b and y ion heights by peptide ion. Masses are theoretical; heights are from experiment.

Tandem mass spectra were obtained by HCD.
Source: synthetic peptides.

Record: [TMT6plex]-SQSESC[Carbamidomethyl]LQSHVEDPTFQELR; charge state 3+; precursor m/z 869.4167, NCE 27
175.12 ... 100 [y1]
288.20 ... 180 [y2]
417.25 ... 30 [y3]
545.30 ... 40 [y4]
661.34 ... 60 [b4]
685.84 ... 170 [y11²⁺]
687.32 ... 430 [b10²⁺]
729.35 ... 100 [y12²⁺]
736.85 ... 420 [b11²⁺]
748.37 ... 50 [b5]
793.38 ... 60 [y13²⁺]
801.38 ... 230 [b12²⁺]
858.89 ... 999 [b13²⁺]
890.47 ... 829 [y7]
908.40 ... 110 [b6]
1005.50 ... 140 [y8]
1021.48 ... 80 [b7]
1134.54 ... 300 [y9]
1149.54 ... 110 [b8]
1160.02 ... 50 [b18²⁺]
1233.61 ... 180 [y10]
1236.57 ... 130 [b9]
1370.67 ... 60 [y11]
1457.70 ... 50 [y12]

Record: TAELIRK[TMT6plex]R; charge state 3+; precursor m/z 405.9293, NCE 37
173.09 ... 390 [b2]
175.12 ... 999 [y1]
266.69 ... 40 [y2²⁺]
302.13 ... 90 [b3]
344.74 ... 40 [y3²⁺]
401.28 ... 190 [y4²⁺]
457.83 ... 350 [y5²⁺]
522.35 ... 420 [y6²⁺]
557.87 ... 500 [y7²⁺]

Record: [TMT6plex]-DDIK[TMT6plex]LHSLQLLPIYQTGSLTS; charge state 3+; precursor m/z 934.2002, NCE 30
207.10 ... 60 [y2]
320.18 ... 10 [y3]
345.20 ... 20 [b1]
460.22 ... 40 [b2]
565.28 ... 40 [y6]
590.86 ... 50 [b6²⁺]
634.37 ... 30 [b7²⁺]
690.92 ... 60 [b8²⁺]
693.34 ... 10 [y7]
754.95 ... 200 [b9²⁺]
811.49 ... 410 [b10²⁺]
868.03 ... 999 [b11²⁺]
916.56 ... 60 [b12²⁺]
973.10 ... 230 [b13²⁺]
1054.63 ... 120 [b14²⁺]
1066.54 ... 30 [y10]
1118.66 ... 90 [b15²⁺]
1169.18 ... 10 [b16²⁺]
1197.69 ... 10 [b17²⁺]
1241.21 ... 20 [b18²⁺]
1735.05 ... 20 [b11]

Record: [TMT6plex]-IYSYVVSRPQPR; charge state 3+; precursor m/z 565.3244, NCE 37
175.12 ... 460 [y1]
249.15 ... 60 [y4²⁺]
272.17 ... 230 [y2]
327.20 ... 40 [y5²⁺]
343.25 ... 320 [b1]
370.71 ... 50 [y6²⁺]
400.23 ... 30 [y3]
420.25 ... 50 [y7²⁺]
469.78 ... 30 [y8²⁺]
497.28 ... 899 [y4]
506.32 ... 270 [b2]
551.31 ... 100 [y9²⁺]
593.35 ... 919 [b3]
594.83 ... 130 [y10²⁺]
599.35 ... 150 [b8²⁺]
647.87 ... 120 [b9²⁺]
653.38 ... 30 [y5]
676.36 ... 480 [y11²⁺]
711.90 ... 200 [b10²⁺]
740.42 ... 90 [y6]
756.41 ... 999 [b4]
760.43 ... 150 [b11²⁺]
839.48 ... 60 [y7]
855.48 ... 549 [b5]
938.55 ... 50 [y8]
954.55 ... 80 [b6]
1041.58 ... 60 [b7]
1101.62 ... 30 [y9]
1188.65 ... 20 [y10]
1351.71 ... 30 [y11]

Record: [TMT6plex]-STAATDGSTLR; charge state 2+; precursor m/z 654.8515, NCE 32
175.12 ... 270 [y1]
288.20 ... 30 [y2]
317.20 ... 110 [b1]
389.25 ... 10 [y3]
418.25 ... 80 [b2]
489.29 ... 110 [b3]
533.30 ... 999 [y5]
560.32 ... 140 [b4]
648.33 ... 50 [y6]
661.37 ... 100 [b5]
749.38 ... 60 [y7]
776.40 ... 799 [b6]
820.42 ... 100 [y8]
833.42 ... 90 [b7]
891.45 ... 110 [y9]
920.45 ... 120 [b8]
992.50 ... 170 [y10]
1021.50 ... 160 [b9]
1134.58 ... 100 [b10]

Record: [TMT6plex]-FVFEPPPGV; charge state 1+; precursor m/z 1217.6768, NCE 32
272.16 ... 200 [y3]
369.21 ... 729 [y4]
377.24 ... 400 [b1]
466.27 ... 849 [y5]
476.31 ... 519 [b2]
623.38 ... 450 [b3]
752.42 ... 999 [b4]
849.47 ... 270 [b5]
946.52 ... 10 [b6]

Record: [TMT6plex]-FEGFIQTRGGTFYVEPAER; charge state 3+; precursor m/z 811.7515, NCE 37
175.12 ... 599 [y1]
304.16 ... 40 [y2]
375.20 ... 20 [y3]
377.24 ... 150 [b1]
472.25 ... 999 [y4]
506.28 ... 170 [b2]
563.30 ... 120 [b3]
601.29 ... 110 [y5]
604.83 ... 100 [b8²⁺]
633.35 ... 20 [b9²⁺]
691.35 ... 20 [y12²⁺]
700.36 ... 120 [y6]
710.37 ... 330 [b4]
712.38 ... 80 [b11²⁺]
741.87 ... 20 [y13²⁺]
785.91 ... 210 [b12²⁺]
805.90 ... 20 [y14²⁺]
823.46 ... 190 [b5]
862.44 ... 20 [y15²⁺]
863.43 ... 130 [y7]
867.45 ... 360 [b13²⁺]
916.98 ... 240 [b14²⁺]
935.98 ... 20 [y16²⁺]
951.51 ... 100 [b6]
964.49 ... 190 [y17²⁺]
981.50 ... 410 [b15²⁺]
1010.49 ... 70 [y8]
1029.01 ... 100 [y18²⁺]
1030.03 ... 50 [b16²⁺]
1052.56 ... 40 [b7]
1065.55 ... 50 [b17²⁺]
1111.54 ... 20 [y9]
1130.07 ... 110 [b18²⁺]
1168.56 ... 30 [y10]
1225.58 ... 140 [y11]

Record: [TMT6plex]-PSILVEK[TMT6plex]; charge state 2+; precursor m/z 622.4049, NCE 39
376.28 ... 999 [y1]
414.26 ... 480 [b2]
505.32 ... 549 [y2]
527.34 ... 480 [b3]
604.39 ... 480 [y3]
640.42 ... 619 [b4]
717.47 ... 549 [y4]
739.49 ... 380 [b5]
830.55 ... 180 [y5]
868.53 ... 250 [b6]
917.59 ... 160 [y6]